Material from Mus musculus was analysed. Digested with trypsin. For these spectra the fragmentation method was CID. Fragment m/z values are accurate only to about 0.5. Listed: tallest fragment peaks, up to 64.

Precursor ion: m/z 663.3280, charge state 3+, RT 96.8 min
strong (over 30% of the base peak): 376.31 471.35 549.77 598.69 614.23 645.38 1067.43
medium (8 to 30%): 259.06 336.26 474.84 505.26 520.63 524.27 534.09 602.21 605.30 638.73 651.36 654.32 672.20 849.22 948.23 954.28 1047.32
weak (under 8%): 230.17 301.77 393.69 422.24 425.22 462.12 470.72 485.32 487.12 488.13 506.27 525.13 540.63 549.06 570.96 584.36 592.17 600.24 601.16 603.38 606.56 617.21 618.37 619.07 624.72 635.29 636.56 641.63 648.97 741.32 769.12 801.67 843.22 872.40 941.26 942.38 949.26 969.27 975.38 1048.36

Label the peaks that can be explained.
ion	m/z
y1	376.31
y2	505.26
y3	602.21
y4	769.12
y6	941.26
y6²⁺	471.35
y7²⁺	520.63
b5	849.22
b6	948.23
b6²⁺	474.84
b7	1047.32
b7²⁺	524.27
y2-H2O	487.12
y4-H3PO4²⁺	336.26
y5-H3PO4²⁺	393.69
y6-H3PO4	843.22
y6-H3PO4²⁺	422.24
y7-H3PO4	942.38
y2 iso1	506.27
y3 iso1	603.38
b6 iso1	949.26
b7 iso1	1048.36

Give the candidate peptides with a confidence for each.
(+229.16)-DVEFEVVGDS(+79.97)PEK(+229.16)
Estimated confidence: 0.99

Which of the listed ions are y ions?
y1, y2, y3, y4, y6 and y7.

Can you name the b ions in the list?
b5, b6 and b7.

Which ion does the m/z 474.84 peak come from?
m/z 474.84 is identified as b6²⁺, representing the first 6 residues (DVEFEV), charge 2+.

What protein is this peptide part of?
SUMO-activating enzyme subunit 2 (Uba2, Q9Z1F9), residues 539 to 551.